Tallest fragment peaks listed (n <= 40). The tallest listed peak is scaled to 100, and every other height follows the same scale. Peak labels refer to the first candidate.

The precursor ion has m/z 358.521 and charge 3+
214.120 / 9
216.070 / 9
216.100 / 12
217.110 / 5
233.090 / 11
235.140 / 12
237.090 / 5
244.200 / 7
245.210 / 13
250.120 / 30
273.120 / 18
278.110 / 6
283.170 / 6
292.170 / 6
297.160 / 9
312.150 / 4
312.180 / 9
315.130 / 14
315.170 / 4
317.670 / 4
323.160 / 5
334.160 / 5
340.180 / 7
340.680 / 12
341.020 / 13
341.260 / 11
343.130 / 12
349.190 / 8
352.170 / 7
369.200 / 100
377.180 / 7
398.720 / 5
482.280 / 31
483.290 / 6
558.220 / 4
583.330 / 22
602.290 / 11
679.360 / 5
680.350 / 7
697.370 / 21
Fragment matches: 312.180 y2 +HR, 369.200 y3 +G, 482.280 y4 +I, 583.330 y5 +T, 292.170 y5++, 697.370 y6 +N, 349.190 y6++, 398.720 y7++ +V, 278.110 b2 +NY, 377.180 b3 +V, 352.170 y3-NH3, 679.360 y6-H2O, 680.350 y6-NH3, 340.180 y6-H2O++, 340.680 y6-NH3++, 250.120 a2, 214.120 int(VN)
Possible sequences:
#1 NYVNTIGHR, 99%
Monoisotopic mass: 1072.5414 Da; Intensity explained: 59%; Bonds covered: 6 of 8; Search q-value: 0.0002; Specificity: one end was not made by the enzyme; Order not shown by the fragments: N1-Y2, H8-R9

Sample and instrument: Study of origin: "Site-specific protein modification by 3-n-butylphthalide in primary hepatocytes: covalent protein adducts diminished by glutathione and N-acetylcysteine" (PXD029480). Sample species: Rattus norvegicus. Primary rat hepatocyte proteins digested and analysed by LC-MS/MS on a Q Exactive HF-X to identify 3-OH-NBP-modified Cys, Lys and Ser sites. Proteolysis: trypsin. The measurements were made on Q Exactive HF-X.